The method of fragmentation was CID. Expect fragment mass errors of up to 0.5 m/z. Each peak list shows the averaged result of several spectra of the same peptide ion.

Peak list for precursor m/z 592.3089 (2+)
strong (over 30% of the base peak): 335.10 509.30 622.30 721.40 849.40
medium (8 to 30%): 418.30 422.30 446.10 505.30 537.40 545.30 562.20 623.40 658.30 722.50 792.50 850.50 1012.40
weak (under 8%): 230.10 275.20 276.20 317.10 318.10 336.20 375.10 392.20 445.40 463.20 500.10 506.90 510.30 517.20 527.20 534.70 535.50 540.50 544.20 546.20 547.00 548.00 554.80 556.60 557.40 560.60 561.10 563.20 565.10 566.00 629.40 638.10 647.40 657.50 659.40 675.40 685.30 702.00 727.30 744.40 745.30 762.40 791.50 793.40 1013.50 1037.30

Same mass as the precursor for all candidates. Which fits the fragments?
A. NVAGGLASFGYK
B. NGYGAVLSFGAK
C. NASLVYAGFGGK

NGYGAVLSFGAK, listed as B.

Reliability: 0.99
Labelled peaks: {"y_3": 275.20, "b_3-H2O": 317.10, "b_3-NH3": 318.10, "b_3": 335.10, "b_4-NH3": 375.10, "b_4": 392.20, "y_4": 422.30, "b_5-NH3": 446.10, "b_5": 463.20, "y_5": 509.30, "y_5 isotope": 510.30, "b_6-H2O": 544.20, "b_6-NH3": 545.30, "b_6-NH3 isotope": 546.20, "b_6": 562.20, "b_6 isotope": 563.20, "y_6": 622.30, "y_6 isotope": 623.40, "b_7-NH3": 658.30, "b_7-NH3 isotope": 659.40, "b_7": 675.40, "y_7": 721.40, "y_7 isotope": 722.50, "b_8-H2O": 744.40, "b_8-NH3": 745.30, "b_8": 762.40, "y_8": 792.50, "y_8 isotope": 793.40, "y_9": 849.40, "y_9 isotope": 850.50, "y_10": 1012.40, "y_10 isotope": 1013.50}